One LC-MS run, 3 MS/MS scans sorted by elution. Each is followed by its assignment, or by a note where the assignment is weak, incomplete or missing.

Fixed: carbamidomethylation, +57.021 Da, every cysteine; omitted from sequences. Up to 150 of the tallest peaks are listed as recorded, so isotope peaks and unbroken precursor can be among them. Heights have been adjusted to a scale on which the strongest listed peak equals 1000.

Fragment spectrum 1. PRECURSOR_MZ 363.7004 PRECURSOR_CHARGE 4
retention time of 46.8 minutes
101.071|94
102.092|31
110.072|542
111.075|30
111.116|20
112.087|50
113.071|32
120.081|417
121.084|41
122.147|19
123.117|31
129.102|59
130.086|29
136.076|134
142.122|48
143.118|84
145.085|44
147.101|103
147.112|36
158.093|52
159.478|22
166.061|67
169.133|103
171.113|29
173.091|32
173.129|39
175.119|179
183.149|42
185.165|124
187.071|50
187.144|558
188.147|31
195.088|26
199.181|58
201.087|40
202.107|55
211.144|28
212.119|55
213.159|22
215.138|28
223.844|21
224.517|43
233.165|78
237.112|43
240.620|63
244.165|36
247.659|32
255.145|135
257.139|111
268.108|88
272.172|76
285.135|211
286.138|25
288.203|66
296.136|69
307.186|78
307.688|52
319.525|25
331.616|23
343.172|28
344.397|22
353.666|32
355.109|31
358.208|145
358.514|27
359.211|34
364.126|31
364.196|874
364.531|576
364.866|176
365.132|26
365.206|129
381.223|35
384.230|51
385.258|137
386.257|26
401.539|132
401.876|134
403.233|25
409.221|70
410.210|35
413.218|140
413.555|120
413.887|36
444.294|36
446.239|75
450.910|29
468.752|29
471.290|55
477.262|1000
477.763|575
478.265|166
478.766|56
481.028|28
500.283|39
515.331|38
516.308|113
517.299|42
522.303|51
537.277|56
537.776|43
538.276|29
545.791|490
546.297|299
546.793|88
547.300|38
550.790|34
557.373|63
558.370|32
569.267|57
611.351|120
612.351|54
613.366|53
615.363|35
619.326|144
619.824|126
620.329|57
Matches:
1. TIFHGERPELPR (prob. 99%)
Formula: C65H102N20O18
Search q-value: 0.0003
Ions assigned: 477.262 [y8++], 477.763 [y8++ iso1], 187.144 [a2], 110.072 [immonium H], 545.791 [y9++], 120.081 [immonium F], 546.297 [y9++ iso1], 285.135 [FH internal], 175.119 [y1], 478.265 [y8++ iso2], 619.326 [y10++], 413.218 [y10+++], 385.258 [y3], 255.145 [y2-NH3], 619.824 [y10++ iso1], 611.351 [y5], 413.555 [y10+++ iso1], 257.139 [FH-CO internal], 272.172 [y2], 620.329 [y10++ iso2], 478.766 [y8++ iso3], 537.277 [y9-NH3++], 612.351 [y5 iso1], 158.093 [y1-NH3], 384.230 [y6++], 187.071 [GE internal], 112.087 [immonium R-NH3], 537.776 [y9-NH3++ iso1], 183.149 [LP-CO internal], 121.084 [immonium F iso1], 413.887 [y10+++ iso2], 188.147 [a2 iso1], 111.075 [immonium H iso1], 450.910 [y11+++], 538.276 [y9-NH3++ iso2], 468.752 [y8-NH3++], 343.172 [b6++], 215.138 [b2], 211.144 [LP internal], 195.088 [HG internal], 286.138 [FH internal iso1]

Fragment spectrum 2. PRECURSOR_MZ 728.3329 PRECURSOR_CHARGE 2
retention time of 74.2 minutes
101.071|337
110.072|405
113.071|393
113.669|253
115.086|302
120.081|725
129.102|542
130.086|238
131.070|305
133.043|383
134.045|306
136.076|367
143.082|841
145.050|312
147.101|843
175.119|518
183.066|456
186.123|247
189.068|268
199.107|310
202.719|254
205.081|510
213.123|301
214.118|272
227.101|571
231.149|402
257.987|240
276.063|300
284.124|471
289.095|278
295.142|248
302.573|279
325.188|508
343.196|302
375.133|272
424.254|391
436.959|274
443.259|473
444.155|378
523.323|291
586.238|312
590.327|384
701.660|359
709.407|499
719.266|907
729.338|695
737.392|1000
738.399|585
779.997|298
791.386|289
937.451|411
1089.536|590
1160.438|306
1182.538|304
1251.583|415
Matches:
1. KTNVFFPEGCAAD (prob. 75%)
2. something unlisted (prob. 25%)
Ions assigned: 737.392 [b6], 719.266 [y7], 120.081 [immonium F], 738.399 [b6 iso1], 205.081 [y2], 443.259 [b4], 284.124 [PEG internal], 1251.583 [b11], 590.327 [b5], 133.043 [immonium C(cam)], 444.155 [PEGC internal], 213.123 [b2-NH3], 289.095 [GCA internal]

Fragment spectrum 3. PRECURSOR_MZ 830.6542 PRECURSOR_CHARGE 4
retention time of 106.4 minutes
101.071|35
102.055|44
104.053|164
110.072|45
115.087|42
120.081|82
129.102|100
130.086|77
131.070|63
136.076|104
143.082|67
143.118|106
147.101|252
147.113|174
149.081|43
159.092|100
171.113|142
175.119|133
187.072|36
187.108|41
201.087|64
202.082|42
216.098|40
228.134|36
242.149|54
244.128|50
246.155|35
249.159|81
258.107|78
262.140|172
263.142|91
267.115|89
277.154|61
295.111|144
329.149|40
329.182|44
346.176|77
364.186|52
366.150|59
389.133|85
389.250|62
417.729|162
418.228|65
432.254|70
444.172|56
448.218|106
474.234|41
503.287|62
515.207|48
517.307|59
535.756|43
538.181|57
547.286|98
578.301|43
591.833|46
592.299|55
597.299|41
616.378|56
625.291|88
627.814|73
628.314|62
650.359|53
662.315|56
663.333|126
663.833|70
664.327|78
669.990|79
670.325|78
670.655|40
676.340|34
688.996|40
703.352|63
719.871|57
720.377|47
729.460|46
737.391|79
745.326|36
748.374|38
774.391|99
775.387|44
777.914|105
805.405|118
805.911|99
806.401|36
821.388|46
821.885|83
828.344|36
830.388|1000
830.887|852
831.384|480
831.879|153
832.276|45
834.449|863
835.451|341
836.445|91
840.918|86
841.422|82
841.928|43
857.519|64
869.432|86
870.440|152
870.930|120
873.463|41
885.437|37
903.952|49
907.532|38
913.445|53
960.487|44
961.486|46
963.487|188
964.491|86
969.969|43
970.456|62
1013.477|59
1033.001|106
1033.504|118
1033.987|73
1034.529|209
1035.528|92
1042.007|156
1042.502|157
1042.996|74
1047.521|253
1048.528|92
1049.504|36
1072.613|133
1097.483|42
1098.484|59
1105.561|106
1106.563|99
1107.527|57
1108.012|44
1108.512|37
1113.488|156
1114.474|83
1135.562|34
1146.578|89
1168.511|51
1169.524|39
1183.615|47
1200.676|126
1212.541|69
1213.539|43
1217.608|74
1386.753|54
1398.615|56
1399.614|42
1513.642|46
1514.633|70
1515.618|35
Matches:
1. AVSETHPPGHGLAALGGGAGSNSGMAAEPSFASVAR picked at isotope +1 (prob. 90%)
2. AVSETHPPGHGLAALGGGAGSN(+0.98)SGMAAEPSFASVAR (prob. 10%)
Either deamidation, or the instrument picked a heavier isotope.
Formula: C140H220N44O48S
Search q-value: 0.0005
Ions assigned, taking the likeliest candidate: 834.449 [y8], 835.451 [y8 iso1], 1034.529 [y10], 963.487 [y9], 104.053 [immonium M], 417.729 [y8++], 1042.502 [b24++ iso1], 1042.007 [b24++], 171.113 [b2], 175.119 [y1], 663.333 [b14++], 805.405 [b18++], 1033.504 [y23++ iso1], 143.118 [a2], 1105.561 [y11], 1033.001 [y23++], 1106.563 [y11 iso1], 805.911 [b18++ iso1], 1035.528 [y10 iso1], 625.291 [b6], 964.491 [y9 iso1], 840.918 [b19++], 869.432 [b20++], 120.081 [immonium F], 841.422 [b19++ iso1], 737.391 [y7], 1042.996 [b24++ iso2], 627.814 [b13++], 432.254 [y4], 663.833 [b14++ iso1], 418.228 [y8++ iso1], 503.287 [y5], 628.314 [b13++ iso1], 1013.477 [b10], 719.871 [b15++], 1107.527 [b25++], 592.299 [b12++], 242.149 [GLA internal], 650.359 [y6], 903.952 [b21-H2O++], 720.377 [b15++ iso1], 110.072 [immonium H], 329.182 [ASVA internal], 102.055 [immonium E], 535.756 [b11++], 841.928 [b19++ iso2], 969.969 [b22++], 597.299 [a6], 216.098 [AGS internal], 748.374 [b16++], 228.134 [LGG internal], 246.155 [y2]

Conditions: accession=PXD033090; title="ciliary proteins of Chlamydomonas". Sample organism: Chlamydomonas reinhardtii. Sample details: strain: 21gr (CC-1690, mt+); genotype: wild type; material: cilia. Cleaved with trypsin. MS instrument: Q Exactive HF | fragmentation: HCD.